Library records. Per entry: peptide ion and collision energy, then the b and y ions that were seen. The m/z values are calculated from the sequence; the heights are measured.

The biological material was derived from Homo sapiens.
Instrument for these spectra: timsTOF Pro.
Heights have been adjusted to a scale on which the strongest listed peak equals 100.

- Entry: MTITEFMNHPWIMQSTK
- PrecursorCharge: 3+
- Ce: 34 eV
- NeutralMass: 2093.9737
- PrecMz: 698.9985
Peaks
mz 248.160 intens 100 (y2)
mz 447.227 intens 35 (b4)
mz 463.251 intens 50 (y4)
mz 594.292 intens 60 (y5)
mz 816.872 intens 67 (b13++)
mz 875.408 intens 68 (y14++)
mz 931.950 intens 87 (y15++)
mz 982.474 intens 67 (y16++)
mz 990.508 intens 72 (y8)
mz 1241.609 intens 27 (y10)
//

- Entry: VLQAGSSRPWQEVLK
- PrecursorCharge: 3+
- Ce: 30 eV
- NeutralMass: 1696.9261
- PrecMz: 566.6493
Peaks
mz 260.197 intens 51 (y2)
mz 341.218 intens 76 (b3)
mz 488.308 intens 35 (y4)
mz 615.336 intens 65 (y10++)
mz 643.846 intens 84 (y11++)
mz 679.365 intens 96 (y12++)
mz 743.394 intens 100 (y13++)
mz 799.936 intens 88 (y14++)
mz 899.499 intens 40 (y7)
mz 1339.675 intens 48 (b12)
//

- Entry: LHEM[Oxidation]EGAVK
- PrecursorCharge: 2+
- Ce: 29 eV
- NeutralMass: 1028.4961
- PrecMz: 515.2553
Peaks
mz 380.193 intens 40 (b3)
mz 527.228 intens 42 (b4)
mz 650.318 intens 7 (y6)
mz 779.360 intens 100 (y7)
mz 784.329 intens 49 (b7)
mz 883.398 intens 76 (b8)
mz 916.419 intens 58 (y8)
//

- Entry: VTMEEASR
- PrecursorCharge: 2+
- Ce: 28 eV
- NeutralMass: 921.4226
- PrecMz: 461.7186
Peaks
mz 201.123 intens 46 (b2)
mz 333.188 intens 45 (y3)
mz 461.206 intens 27 (b4)
mz 462.231 intens 28 (y4)
mz 591.273 intens 73 (y5)
mz 722.314 intens 100 (y6)
mz 823.361 intens 79 (y7)
//

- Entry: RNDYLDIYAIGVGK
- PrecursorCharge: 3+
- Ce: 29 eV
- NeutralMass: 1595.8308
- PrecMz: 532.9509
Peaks
mz 271.151 intens 46 (b2)
mz 360.224 intens 46 (y4)
mz 386.178 intens 21 (b3)
mz 473.308 intens 4 (y5)
mz 544.345 intens 17 (y6)
mz 549.242 intens 50 (b4)
mz 662.326 intens 27 (b5)
mz 697.359 intens 11 (b12++)
mz 707.409 intens 100 (y7)
mz 777.353 intens 63 (b6)
mz 890.437 intens 19 (b7)
mz 935.520 intens 28 (y9)
//

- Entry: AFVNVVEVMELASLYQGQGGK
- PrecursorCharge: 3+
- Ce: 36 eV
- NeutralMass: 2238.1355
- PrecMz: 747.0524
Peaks
mz 446.236 intens 43 (y5)
mz 531.293 intens 44 (b5)
mz 574.294 intens 60 (y6)
mz 625.822 intens 32 (y12++)
mz 630.361 intens 43 (b6)
mz 737.358 intens 40 (y7)
mz 759.404 intens 31 (b7)
mz 850.442 intens 56 (y8)
mz 858.472 intens 75 (b8)
mz 937.474 intens 47 (y9)
mz 1008.511 intens 72 (y10)
mz 1118.555 intens 100 (b10)
//